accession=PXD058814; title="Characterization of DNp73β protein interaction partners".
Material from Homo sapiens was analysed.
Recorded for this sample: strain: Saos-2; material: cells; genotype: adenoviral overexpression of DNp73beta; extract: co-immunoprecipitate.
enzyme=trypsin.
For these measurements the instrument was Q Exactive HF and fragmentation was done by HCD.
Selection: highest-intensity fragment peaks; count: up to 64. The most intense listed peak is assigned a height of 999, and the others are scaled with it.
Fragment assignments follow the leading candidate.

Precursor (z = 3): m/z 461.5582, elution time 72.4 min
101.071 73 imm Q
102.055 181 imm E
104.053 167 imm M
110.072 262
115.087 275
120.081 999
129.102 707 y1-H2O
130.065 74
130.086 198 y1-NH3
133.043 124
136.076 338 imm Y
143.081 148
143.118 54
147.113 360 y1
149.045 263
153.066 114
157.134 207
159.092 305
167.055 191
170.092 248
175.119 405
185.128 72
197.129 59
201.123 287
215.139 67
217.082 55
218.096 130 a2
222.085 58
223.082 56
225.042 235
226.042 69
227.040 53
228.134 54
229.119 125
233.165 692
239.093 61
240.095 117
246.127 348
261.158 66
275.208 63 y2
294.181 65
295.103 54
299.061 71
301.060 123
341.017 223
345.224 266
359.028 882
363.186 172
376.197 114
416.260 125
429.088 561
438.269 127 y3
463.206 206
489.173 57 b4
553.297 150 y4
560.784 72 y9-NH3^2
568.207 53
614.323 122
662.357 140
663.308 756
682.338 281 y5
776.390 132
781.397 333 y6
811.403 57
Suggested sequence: NMQDLVEDYKK
Confidence: secure, 99%
Close rivals: none
Mods: none
Theoretical neutral mass: 1381.6548 Da
Bond coverage: 7 of 10
Precursor neutral mass: 1381.653 Da
Residues the ladder does not order: N1-D4